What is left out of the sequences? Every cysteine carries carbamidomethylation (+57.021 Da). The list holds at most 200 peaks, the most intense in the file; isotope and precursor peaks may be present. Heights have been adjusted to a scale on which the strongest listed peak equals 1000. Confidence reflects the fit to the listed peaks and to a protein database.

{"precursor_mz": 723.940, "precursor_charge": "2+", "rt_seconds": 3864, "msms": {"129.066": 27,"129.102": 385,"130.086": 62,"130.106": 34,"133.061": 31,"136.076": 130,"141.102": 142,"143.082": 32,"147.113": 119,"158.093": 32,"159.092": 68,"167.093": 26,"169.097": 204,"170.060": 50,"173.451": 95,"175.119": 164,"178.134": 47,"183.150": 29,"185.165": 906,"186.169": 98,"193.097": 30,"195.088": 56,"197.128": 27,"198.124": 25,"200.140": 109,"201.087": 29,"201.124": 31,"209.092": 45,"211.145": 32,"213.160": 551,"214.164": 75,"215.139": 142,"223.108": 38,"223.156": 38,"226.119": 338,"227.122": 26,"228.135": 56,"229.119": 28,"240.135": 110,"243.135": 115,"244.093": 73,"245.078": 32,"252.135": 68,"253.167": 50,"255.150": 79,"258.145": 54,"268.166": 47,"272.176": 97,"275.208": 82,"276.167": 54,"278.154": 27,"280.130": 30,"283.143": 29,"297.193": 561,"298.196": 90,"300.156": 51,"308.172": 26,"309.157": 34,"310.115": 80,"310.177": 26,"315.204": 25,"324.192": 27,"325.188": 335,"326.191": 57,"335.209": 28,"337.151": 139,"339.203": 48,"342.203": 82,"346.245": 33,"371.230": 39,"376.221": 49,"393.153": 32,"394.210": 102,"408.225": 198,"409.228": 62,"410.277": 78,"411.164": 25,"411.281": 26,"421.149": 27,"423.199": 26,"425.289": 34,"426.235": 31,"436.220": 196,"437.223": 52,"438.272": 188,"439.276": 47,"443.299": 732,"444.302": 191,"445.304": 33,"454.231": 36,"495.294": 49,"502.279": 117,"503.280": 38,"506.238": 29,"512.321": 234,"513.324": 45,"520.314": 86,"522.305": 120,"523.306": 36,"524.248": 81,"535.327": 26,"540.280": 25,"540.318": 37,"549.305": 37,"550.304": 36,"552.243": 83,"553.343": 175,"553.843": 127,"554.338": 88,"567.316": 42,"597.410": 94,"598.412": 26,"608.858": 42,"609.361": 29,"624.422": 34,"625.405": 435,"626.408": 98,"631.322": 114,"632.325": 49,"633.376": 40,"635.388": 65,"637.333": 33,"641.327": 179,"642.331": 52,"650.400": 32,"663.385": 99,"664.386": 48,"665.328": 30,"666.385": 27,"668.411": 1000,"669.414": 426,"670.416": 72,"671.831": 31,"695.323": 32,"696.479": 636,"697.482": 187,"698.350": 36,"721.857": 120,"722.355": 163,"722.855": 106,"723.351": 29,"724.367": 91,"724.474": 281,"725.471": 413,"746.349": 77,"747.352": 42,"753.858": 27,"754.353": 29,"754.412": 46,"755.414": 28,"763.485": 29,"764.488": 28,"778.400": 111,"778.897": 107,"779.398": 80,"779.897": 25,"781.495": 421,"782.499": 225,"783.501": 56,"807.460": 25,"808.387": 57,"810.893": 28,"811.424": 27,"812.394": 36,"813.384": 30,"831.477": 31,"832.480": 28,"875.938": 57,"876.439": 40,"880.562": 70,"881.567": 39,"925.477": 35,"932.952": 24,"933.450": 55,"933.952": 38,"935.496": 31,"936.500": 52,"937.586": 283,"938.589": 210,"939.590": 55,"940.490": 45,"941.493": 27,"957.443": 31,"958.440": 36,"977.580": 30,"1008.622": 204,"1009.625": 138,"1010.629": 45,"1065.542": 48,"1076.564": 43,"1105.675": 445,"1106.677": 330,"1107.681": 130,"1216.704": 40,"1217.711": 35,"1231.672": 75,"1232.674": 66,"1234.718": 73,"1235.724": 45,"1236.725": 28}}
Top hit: VIEPAGVLPQPAKK (0.99)
Modified residues: none
Elemental formula: C67H115N17O18
Intensity explained: 51%
Bonds covered: 11 of 13
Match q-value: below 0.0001
Observed mass: 1445.865 Da
Residues whose order the peaks leave open: V1-I2, P9-Q10
Interpreted peaks: y1 +K = 147.113 | y2 +K = 275.208 | y3 +A = 346.245 | y4 +P = 443.299 | y6 +PQ = 668.411 | y7 +L = 781.495 | y8 +V = 880.562 | y9 +G = 937.586 | y10 +A = 1008.622 | y11 +P = 1105.675 | y11(2+) = 553.343 | y12 +E = 1234.718 | b2 +VI = 213.160 | b3 +E = 342.203 | b6 +PAG = 567.316 | b7 +V = 666.385 | y1-H2O = 129.102 | y1-NH3 = 130.086 | y4-H2O = 425.289 | y12-H2O = 1216.704 | y12-H2O(2+) = 608.858 | b3-H2O = 324.192 | b6-H2O = 549.305 | a2 = 185.165 | internal-PAG = 226.119 | internal-AGV = 228.135 | internal-PAK = 297.193 | internal-PAGV = 325.188 | internal-LPQ = 339.203 | internal-PQPA = 394.210 | internal-VLPQ = 438.272 | internal-PQPAK = 522.305 | internal-PAGVLP = 535.327 | y1-H2O M+1 = 130.106 | a2 M+1 = 186.169 | b2 M+1 = 214.164 | internal-PAG M+1 = 227.122 | internal-PAK M+1 = 298.196 | internal-PAGV M+1 = 326.191 | internal-VLPQ M+1 = 439.276 | y4 M+1 = 444.302 | y4 M+2 = 445.304 | internal-PQPAK M+1 = 523.306 | y11(2+) M+1 = 553.843 | y12-H2O(2+) M+1 = 609.361 | y6 M+1 = 669.414 | y6 M+2 = 670.416 | y7 M+1 = 782.499 | y7 M+2 = 783.501 | y8 M+1 = 881.567 | y9 M+1 = 938.589 | y9 M+2 = 939.590 | y10 M+1 = 1009.625 | y10 M+2 = 1010.629 | y11 M+1 = 1106.677 | y11 M+2 = 1107.681 | y12-H2O M+1 = 1217.711 | y12 M+1 = 1235.724 | y12 M+2 = 1236.725

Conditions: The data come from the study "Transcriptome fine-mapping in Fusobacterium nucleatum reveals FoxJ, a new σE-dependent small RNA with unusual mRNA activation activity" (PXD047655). The specimen is from Fusobacterium nucleatum subsp. nucleatum ATCC 23726. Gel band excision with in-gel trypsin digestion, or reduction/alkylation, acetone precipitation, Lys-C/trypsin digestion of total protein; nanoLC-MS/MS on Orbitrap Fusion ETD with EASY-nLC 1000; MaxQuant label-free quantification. Recorded for this sample: strain: ATCC 23726; material: cells; genome: NZ_CP028109.1. The proteins underwent trypsin digestion. Measured on Orbitrap Fusion (HCD).